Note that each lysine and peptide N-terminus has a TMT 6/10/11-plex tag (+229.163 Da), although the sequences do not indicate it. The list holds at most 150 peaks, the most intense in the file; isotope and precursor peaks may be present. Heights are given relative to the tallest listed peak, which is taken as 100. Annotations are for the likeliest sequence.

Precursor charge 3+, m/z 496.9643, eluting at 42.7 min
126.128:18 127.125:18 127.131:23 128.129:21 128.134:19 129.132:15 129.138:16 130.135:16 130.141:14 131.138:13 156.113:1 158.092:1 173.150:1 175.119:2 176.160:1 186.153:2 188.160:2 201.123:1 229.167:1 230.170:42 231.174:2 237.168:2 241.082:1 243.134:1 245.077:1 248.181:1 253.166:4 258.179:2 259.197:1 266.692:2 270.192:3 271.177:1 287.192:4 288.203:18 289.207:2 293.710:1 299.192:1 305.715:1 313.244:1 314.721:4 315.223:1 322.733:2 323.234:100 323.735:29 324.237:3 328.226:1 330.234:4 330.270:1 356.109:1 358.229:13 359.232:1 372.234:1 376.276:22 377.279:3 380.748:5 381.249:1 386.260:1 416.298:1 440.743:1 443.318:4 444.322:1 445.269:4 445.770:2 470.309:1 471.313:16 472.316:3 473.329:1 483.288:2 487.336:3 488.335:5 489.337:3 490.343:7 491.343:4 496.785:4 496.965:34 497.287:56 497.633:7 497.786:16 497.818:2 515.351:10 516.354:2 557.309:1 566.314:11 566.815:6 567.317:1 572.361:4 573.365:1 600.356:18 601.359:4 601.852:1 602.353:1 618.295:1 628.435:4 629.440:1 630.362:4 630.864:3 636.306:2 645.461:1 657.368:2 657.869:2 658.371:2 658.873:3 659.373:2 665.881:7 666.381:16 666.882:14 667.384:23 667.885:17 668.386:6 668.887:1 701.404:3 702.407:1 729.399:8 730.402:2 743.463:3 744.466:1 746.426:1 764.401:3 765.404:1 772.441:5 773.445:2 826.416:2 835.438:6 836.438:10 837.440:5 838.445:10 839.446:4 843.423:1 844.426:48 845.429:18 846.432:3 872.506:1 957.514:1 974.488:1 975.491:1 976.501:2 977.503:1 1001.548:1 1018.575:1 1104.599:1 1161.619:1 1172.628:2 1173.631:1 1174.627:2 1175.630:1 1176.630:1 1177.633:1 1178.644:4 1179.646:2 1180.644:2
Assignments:
| m/z | ion |
|---|---|
| 126.128 | tag reporter |
| 127.125 | tag reporter |
| 127.131 | tag reporter |
| 128.129 | tag reporter |
| 128.134 | tag reporter |
| 129.132 | tag reporter |
| 129.138 | tag reporter |
| 130.135 | tag reporter |
| 130.141 | tag reporter |
| 131.138 | tag reporter |
| 230.170 | tag ion |
| 231.174 | tag ion 13C |
| 243.134 | internal LE |
| 245.077 | internal ED |
| 258.179 | y2-NH3++ |
| 259.197 | a1 |
| 266.692 | y2++ |
| 270.192 | internal LR |
| 287.192 | b1 |
| 314.721 | y3-NH3++ |
| 315.223 | y3-NH3++ 13C |
| 323.234 | y3++ |
| 323.735 | y3++ 13C |
| 324.237 | y3++ 13C2 |
| 330.234 | a2 |
| 358.229 | b2 |
| 359.232 | b2 13C |
| 372.234 | y4-NH3++ |
| 376.276 | y1 |
| 377.279 | y1 13C |
| 380.748 | y4++ |
| 381.249 | y4++ 13C |
| 443.318 | a3 |
| 444.322 | a3 13C |
| 445.269 | y5++ |
| 445.770 | y5++ 13C |
| 471.313 | b3 |
| 472.316 | b3 13C |
| 496.965 | precursor+++ |
| 515.351 | y2-NH3 |
| 516.354 | y2-NH3 13C |
| 557.309 | b8++ |
| 572.361 | a4 |
| 573.365 | a4 13C |
| 600.356 | b4 |
| 601.359 | b4 13C |
| 601.852 | y8++ |
| 602.353 | y8++ 13C |
| 628.435 | y3-NH3 |
| 629.440 | y3-NH3 13C |
| 645.461 | y3 |
| 701.404 | a5 |
| 702.407 | a5 13C |
| 729.399 | b5 |
| 730.402 | b5 13C |
| 743.463 | y4-NH3 |
| 744.466 | y4-NH3 13C |
| 826.416 | b6-H2O |
| 844.426 | b6 |
| 845.429 | b6 13C |
| 846.432 | b6 13C2 |
| 872.506 | y5-NH3 |
| 957.514 | b7 |
| 1001.548 | y6-NH3 |
| 1018.575 | y6 |
Likeliest peptide: GALEEDLRK (confidence 0.99)
Modifications: only the fixed ones | Precursor mass error: -0.2 ppm | Bond coverage: 8 of 8 | From protein: Uncharacterized protein, isoform D (Dmel\CG18304, M9PCE3) | Protein positions: 980-988

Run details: Origin (species): Drosophila melanogaster. Recorded for this sample: run type: fraction series; strain: w1118; material: thorax (skeletal muscle), male; mixed conditions: age 1 week and 8 weeks; fraction: 9. The peptides come from proteins digested with trypsin. Mass spectrometer Orbitrap Fusion, fragmentation HCD.